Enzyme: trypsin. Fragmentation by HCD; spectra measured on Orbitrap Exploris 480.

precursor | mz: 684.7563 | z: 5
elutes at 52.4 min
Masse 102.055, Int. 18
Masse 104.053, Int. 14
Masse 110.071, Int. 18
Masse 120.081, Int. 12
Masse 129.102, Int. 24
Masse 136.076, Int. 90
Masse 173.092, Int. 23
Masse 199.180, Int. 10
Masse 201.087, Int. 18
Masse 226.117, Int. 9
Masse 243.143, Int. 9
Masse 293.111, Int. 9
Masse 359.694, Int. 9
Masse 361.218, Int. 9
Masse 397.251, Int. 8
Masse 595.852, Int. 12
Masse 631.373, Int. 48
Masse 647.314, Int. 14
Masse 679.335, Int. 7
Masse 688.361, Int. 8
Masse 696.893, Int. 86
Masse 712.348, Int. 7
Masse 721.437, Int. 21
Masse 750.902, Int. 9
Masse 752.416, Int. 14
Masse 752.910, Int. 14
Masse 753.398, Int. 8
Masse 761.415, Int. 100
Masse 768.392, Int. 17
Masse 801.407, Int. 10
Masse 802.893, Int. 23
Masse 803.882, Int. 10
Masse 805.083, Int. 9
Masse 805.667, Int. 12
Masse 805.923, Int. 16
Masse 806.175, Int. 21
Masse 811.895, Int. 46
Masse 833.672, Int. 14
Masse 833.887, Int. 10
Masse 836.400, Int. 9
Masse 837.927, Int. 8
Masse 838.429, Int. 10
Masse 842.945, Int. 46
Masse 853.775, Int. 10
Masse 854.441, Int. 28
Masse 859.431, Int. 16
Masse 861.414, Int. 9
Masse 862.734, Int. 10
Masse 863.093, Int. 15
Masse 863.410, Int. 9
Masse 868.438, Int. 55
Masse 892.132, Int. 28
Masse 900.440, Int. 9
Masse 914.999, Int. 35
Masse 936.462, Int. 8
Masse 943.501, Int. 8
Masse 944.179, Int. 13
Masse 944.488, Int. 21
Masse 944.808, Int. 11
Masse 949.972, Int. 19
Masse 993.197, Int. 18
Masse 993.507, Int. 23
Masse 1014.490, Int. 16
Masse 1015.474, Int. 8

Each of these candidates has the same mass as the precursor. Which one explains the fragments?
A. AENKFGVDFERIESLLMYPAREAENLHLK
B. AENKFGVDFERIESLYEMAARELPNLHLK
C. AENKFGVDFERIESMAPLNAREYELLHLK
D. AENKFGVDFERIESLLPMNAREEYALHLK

The answer is B. Matched b and y fragment ions: 11 for A, 21 for B, 9 for C and 11 for D.

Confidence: near certain, 99%
Interpreted peaks: 102.055 -> Imm-E, 104.053 -> Imm-M, 110.071 -> Imm-H, 120.081 -> Imm-F, 129.102 -> y1-H2O, 136.076 -> Imm-Y, 173.092 -> a2, 201.087 -> b2, 243.143 -> internal-NK, 293.111 -> internal-YE, 361.218 -> y6 2+, 397.251 -> y3, 595.852 -> y10 2+, 631.373 -> y11 2+, 647.314 -> b6, 696.893 -> y12 2+, 721.437 -> y6, 752.416 -> y13-H2O 2+, 752.910 -> y13-NH3 2+, 761.415 -> y13 2+, 768.392 -> b13 2+, 802.893 -> b14-H2O 2+, 811.895 -> b14 2+, 842.945 -> y14 2+, 853.775 -> y21 3+, 859.431 -> b15-H2O 2+, 861.414 -> b8, 862.734 -> b22 3+, 868.438 -> b15 2+, 892.132 -> y22 3+, 900.440 -> b23 3+, 949.972 -> b16 2+, 993.197 -> y25 3+, 1014.490 -> b17 2+